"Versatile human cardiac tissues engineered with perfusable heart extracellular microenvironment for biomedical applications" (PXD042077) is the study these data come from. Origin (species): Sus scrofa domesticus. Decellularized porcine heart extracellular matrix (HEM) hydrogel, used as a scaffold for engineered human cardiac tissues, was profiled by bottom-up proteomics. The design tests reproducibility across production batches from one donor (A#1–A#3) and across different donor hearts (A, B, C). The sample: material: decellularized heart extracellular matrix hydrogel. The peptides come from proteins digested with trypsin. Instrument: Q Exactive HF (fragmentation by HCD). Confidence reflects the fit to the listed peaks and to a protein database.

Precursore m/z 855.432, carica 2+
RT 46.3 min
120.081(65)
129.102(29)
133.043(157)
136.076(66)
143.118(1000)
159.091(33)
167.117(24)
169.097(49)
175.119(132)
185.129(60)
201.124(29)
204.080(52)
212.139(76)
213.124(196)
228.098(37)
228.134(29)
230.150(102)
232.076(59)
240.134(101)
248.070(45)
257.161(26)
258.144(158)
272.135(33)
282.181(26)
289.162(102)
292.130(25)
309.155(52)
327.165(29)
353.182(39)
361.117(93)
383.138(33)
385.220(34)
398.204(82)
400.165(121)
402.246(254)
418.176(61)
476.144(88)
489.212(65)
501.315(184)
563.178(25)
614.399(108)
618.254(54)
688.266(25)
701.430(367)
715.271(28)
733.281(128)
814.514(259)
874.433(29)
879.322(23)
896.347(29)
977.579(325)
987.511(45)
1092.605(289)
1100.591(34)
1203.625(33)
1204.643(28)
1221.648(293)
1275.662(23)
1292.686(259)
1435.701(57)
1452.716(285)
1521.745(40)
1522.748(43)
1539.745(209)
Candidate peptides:
1. (cam)-LSC(cam)AEDYLSLVLNR, likely
Neutral mass: 1708.849 Da
Assigned peaks:
- 175.119: y1+
- 289.162: y2+
- 402.246: y3+
- 501.315: y4+
- 614.399: y5+
- 701.430: y6+
- 814.514: y7+
- 977.579: y8+
- 1092.605: y9+
- 1221.648: y10+
- 1292.686: y11+
- 1452.716: y12+
- 1539.745: y13+
- 258.144: b2+
- 418.176: b3+
- 489.212: b4+
- 618.254: b5+
- 733.281: b6+
- 896.347: b7+
- 272.135: y2-NH3+
- 385.220: y3-NH3+
- 1275.662: y11-NH3+
- 1435.701: y12-NH3+
- 1521.745: y13-H2O+
- 240.134: b2-H2O+
- 400.165: b3-H2O+
- 715.271: b6-H2O+
- 143.118: a1+
- 230.150: a2+
- 201.124: int(LS)
- 204.080: int(C(cam)A-CO)
- 228.134: int(LN)
- 232.076: int(C(cam)A)
- 248.070: int(SC(cam))
- 361.117: int(C(cam)AE)
- 476.144: int(C(cam)AED)
- 133.043: Imm-C(cam)
- 136.076: Imm-Y
- 1522.748: y13-H2O+ iso1